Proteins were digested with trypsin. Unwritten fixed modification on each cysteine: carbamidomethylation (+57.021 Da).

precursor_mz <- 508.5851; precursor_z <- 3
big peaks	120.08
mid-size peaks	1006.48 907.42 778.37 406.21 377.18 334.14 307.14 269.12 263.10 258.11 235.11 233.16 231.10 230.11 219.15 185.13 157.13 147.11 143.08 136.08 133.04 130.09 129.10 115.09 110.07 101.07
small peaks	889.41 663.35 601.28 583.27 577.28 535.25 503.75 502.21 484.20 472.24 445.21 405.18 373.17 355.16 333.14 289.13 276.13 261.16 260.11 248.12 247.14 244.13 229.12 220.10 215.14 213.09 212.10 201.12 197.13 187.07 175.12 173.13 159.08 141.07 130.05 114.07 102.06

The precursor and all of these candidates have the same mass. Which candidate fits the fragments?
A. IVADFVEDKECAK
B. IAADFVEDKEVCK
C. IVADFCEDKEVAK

Pick B, IAADFVEDKEVCK. In terms of matched b and y ions, the counts are 1 for A, 11 for B and 1 for C.

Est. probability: 99%
Fragment ions: imm(F) at 120.08; a_2 at 157.13; y_1-H2O at 129.10; internal AAD at 258.11; y_2 at 307.14; y_7 at 907.42; b_2 at 185.13; y_1 at 147.11; y_1-NH3 at 130.09; internal ADF at 334.14; y_3 at 406.21; y_8 at 1006.48; imm(C(cam)) at 133.04; y_6 at 778.37; y_5 at 663.35; y_4 at 535.25; imm(E) at 102.06; y_8(2+) at 503.75; y_7-H2O at 889.41; internal EDKE at 502.21; y_7-H2O(2+) at 445.21; internal AADF at 405.18; y_9(2+) at 577.28; internal VEDK at 472.24; internal EDK at 373.17; internal EDK-H2O at 355.16; y_2-H2O at 289.13